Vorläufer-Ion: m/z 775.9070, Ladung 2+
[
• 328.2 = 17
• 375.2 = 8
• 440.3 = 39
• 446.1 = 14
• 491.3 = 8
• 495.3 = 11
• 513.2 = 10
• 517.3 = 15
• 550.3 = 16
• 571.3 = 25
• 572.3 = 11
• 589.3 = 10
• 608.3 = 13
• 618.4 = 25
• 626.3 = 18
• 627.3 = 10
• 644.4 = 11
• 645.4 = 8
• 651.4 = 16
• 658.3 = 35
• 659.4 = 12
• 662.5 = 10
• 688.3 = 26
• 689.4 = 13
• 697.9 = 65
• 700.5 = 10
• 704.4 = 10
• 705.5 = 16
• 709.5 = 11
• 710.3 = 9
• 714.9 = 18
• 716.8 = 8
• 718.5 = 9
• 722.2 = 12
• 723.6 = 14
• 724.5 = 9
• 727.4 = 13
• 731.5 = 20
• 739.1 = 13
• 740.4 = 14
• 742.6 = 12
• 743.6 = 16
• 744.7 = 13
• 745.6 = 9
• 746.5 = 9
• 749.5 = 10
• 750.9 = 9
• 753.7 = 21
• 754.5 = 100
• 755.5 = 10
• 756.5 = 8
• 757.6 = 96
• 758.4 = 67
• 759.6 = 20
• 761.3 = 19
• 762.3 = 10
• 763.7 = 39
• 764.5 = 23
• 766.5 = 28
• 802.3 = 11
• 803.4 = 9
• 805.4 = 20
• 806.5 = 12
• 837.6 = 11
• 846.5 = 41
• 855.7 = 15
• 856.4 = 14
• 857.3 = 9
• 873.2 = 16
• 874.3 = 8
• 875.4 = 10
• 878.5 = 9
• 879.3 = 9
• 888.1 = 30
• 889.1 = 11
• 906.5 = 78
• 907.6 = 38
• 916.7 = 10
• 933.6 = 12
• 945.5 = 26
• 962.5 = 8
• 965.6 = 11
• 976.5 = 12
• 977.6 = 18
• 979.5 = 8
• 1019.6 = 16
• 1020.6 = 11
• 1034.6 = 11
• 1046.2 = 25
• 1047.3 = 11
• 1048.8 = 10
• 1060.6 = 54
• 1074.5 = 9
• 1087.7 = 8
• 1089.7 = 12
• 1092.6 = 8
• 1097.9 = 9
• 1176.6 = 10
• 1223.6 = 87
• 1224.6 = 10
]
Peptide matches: {"GVK[Carbamyl]YDVDLTAADLK": 0.90}
Mods: carbamylation on K3
Chemical formula: C68H111N17O24
Calculated monoisotopic mass: 1549.7988 Da
Error: +0.4 ppm
Bonds covered: 9 of 13
Protein: Pyruvate, phosphate dikinase (SAMN02745229_00955, A0A1M5W8Z3)
Species: Butyrivibrio fibrisolvens
Precursor neutral mass: 1549.799 Da
Fragment ions: b3 328.2 | y3 375.2 | b4 491.3 | y5 517.3 | b5-NH3 589.3 | y6 618.4 | b6-NH3 688.3 | b6-NH3 13C 689.4 | y12^2 697.9 | b6 705.5 | y7 731.5 | y8 846.5 | b8 933.6 | y9 945.5 | b9 1034.6 | y10 1060.6 | b11 1176.6 | y11 1223.6 | y11 13C 1224.6

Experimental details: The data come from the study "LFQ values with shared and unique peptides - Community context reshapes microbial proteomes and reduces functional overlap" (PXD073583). Conditions of this sample: medium: YCFA medium. Digestion of the proteins employed trypsin. Fragmented using CID. Fragment m/z values are accurate only to about 0.5.